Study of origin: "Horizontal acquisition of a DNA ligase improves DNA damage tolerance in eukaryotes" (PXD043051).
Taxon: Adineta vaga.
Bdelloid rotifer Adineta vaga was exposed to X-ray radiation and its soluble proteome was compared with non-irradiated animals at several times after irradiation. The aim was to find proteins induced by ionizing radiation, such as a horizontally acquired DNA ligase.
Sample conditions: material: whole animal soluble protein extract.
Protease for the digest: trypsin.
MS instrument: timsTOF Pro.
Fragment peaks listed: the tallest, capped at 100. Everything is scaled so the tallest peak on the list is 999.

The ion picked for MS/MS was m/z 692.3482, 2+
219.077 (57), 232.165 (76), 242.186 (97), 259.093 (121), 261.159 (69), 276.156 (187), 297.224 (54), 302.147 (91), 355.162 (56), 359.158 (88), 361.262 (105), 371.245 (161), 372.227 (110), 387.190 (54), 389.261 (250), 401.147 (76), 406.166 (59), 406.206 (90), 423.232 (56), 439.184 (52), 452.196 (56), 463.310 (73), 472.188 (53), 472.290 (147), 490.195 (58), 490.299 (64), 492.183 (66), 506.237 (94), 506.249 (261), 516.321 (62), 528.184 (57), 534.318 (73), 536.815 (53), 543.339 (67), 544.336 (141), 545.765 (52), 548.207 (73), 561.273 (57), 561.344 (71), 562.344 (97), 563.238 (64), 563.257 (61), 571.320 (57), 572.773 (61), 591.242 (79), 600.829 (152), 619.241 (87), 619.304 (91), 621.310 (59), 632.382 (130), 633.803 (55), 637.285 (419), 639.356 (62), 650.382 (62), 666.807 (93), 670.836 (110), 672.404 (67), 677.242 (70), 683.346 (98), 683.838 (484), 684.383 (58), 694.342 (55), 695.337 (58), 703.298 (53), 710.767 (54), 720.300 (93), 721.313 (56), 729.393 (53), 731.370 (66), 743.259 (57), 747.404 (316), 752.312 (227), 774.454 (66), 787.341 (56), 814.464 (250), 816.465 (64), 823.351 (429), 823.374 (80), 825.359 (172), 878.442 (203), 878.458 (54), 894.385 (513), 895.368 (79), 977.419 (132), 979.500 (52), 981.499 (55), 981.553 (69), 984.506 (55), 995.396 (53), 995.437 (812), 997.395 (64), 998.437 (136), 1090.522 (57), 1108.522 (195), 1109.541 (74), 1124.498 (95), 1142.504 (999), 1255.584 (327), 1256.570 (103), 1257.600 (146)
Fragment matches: none made
Candidates, best first: unassigned
Observed mass: 1382.682 Da